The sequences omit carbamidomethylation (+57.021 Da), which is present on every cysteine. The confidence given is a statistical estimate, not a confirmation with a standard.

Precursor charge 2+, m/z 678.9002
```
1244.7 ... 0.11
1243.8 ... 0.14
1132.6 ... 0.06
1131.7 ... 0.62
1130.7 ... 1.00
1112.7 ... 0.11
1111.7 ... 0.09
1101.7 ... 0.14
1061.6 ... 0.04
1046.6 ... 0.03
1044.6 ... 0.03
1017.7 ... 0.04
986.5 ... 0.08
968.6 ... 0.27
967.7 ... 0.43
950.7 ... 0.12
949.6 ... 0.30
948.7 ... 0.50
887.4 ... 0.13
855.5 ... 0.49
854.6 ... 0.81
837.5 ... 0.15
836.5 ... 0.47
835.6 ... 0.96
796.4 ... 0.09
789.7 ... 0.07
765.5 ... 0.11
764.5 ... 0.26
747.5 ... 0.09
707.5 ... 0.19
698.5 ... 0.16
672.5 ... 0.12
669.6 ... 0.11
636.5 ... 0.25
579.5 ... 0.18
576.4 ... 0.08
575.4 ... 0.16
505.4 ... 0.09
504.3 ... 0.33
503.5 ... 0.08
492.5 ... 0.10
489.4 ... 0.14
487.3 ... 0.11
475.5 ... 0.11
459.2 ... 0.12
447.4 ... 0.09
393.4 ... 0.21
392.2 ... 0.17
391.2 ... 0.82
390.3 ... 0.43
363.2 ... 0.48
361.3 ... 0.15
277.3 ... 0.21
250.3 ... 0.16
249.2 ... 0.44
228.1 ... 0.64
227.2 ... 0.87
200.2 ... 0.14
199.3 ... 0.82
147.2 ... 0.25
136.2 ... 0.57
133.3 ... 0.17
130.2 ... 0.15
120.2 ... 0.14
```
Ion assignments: 147.2 is y1; 393.4 is y3; 492.5 is y4; 579.5 is y5; 707.5 is y6; 854.6 is y7; 967.7 is y8; 1130.7 is y9; 1243.8 is y10; 227.2 is b2; 390.3 is b3; 503.5 is b4; 1111.7 is b9; 130.2 is y1-NH3; 1112.7 is y9-H2O; 199.3 is a2; 120.2 is imm F; 136.2 is imm Y; 855.5 is y7 isotope; 968.6 is y8 isotope; 1131.7 is y9 isotope; 1244.7 is y10 isotope
Sequences that fit:
#1 ILYIFQSVFVK 99%
Modifications: none
Calculated mass: 1355.7853 Da
Precursor error: +0.4 ppm
Share of listed intensity explained: 47%
Bond coverage: 10 of 10
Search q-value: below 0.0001

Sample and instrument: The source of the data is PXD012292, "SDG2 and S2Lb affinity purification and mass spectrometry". Biological source: Arabidopsis thaliana. Conditions of this sample: material: seedlings; time: 10 days old. Proteolysis: trypsin. What were the spectra measured on? Orbitrap Fusion. Fragment masses are of low resolution, good to about 0.5 m/z.